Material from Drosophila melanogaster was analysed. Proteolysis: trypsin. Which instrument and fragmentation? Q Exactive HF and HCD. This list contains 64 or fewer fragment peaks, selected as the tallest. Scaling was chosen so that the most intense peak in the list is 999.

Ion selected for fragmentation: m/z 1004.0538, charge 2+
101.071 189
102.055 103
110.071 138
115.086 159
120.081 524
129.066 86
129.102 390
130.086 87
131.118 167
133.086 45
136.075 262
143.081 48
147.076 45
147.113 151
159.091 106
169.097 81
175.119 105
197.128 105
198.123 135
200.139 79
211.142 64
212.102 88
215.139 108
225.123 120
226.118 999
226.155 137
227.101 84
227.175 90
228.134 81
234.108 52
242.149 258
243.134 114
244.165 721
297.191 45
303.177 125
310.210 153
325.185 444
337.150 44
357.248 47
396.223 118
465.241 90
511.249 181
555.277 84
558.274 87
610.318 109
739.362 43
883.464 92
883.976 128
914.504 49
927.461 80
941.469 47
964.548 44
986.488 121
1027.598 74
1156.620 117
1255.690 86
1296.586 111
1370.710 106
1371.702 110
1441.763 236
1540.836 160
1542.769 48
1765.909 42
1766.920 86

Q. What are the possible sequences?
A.
#1 LQPQVADVEIDLTDLLPK | 0.99

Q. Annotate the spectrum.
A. 101.071 (imm Q), 102.055 (imm E), 129.102 (y1-H2O), 130.086 (y1-NH3), 147.113 (y1), 225.123 (b2-NH3), 226.155 (y2-H2O), 242.149 (b2), 244.165 (y2), 325.185 (int(PQV)), 357.248 (y3), 396.223 (int(PQVA)), 511.249 (int(PQVAD)), 610.318 (int(PQVADV)), 883.464 (y16^2), 914.504 (y8), 1027.598 (y9), 1156.620 (y10), 1255.690 (y11), 1370.710 (y12), 1441.763 (y13), 1540.836 (y14)

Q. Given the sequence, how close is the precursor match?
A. That is an error of -0.3 ppm, since the calculated m/z is 1004.0541.